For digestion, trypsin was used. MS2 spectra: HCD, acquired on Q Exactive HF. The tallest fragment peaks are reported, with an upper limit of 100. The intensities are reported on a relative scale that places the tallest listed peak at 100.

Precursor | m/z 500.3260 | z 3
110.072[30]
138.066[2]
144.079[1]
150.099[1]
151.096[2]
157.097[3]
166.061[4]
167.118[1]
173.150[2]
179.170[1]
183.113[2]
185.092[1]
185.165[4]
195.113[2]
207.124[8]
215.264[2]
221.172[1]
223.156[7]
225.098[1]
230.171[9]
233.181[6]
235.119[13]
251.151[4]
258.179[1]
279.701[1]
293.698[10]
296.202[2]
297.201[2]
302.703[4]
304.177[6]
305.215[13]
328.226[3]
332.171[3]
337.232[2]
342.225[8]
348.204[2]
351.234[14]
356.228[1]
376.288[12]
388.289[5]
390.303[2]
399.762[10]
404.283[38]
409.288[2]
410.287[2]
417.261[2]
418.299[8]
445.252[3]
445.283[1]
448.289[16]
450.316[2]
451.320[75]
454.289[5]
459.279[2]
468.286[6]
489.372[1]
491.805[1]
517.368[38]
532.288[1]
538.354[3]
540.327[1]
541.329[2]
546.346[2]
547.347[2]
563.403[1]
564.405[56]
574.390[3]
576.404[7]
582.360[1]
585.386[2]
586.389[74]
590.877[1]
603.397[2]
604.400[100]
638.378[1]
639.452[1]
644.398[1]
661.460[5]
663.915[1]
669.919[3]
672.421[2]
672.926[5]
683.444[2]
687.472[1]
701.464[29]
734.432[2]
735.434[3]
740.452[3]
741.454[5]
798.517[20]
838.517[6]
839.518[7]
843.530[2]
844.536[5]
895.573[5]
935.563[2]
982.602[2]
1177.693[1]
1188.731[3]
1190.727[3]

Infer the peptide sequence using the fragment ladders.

In neutral form, the 3+ precursor at m/z 500.3260 has a mass of 1497.956 Da.

We read the y series from the C-terminus, starting from water plus a proton (19.018):
y1 451.320: +432.302 = K(+304.21)
y2 564.405: +113.085 = L/I
y(n) 895.573: +331.168 = residues not identified by this step
y(n) 982.602: +87.029 = S
What is left from the last y ion to MH+: 516.36 = a gap, perhaps L/I + V, after taking off the terminal +304.21

With a proton (1.007) as the starting point, the b ladder from the N-terminus reads:
b1 404.283: +403.276 = V with the terminal +304.21
b2 517.368: +113.085 = L/I
b3 604.400: +87.032 = S
b(n) 935.563: +331.163 = residues not identified by this step
End of the b ladder to MH+ - H2O: 545.39 = a gap, perhaps K(+304.21) + L/I

Combined: (+304.21)-VLS{331.163}LK(+304.21). These steps give only the mass of each gap. I and L are not distinguished.

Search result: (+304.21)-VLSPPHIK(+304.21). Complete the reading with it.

Gap 331.163 -> PPH (331.164)
Its calculated mass is 1497.953 Da, and the precursor gives 1497.956.

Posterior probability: 99%
Explained peaks: 451.320 is y1 | 564.405 is y2 | 351.234 is y3++ | 399.762 is y4++ | 895.573 is y5 | 448.289 is y5++ | 982.602 is y6 | 491.805 is y6++ | 404.283 is b1 | 517.368 is b2 | 604.400 is b3 | 935.563 is b6 | 468.286 is b6++ | 586.389 is b3-H2O | 683.444 is b4-H2O | 459.279 is b6-H2O++ | 376.288 is a1 | 489.372 is a2 | 576.404 is a3 | 157.097 is internal-SP-CO | 167.118 is internal-PP-CO | 185.092 is internal-SP | 195.113 is internal-PP | 207.124 is internal-PH-CO | 223.156 is internal-HI-CO | 235.119 is internal-PH | 251.151 is internal-HI | 332.171 is internal-PPH | 348.204 is internal-PHI | 110.072 is imm H | 305.215 is cleaved tag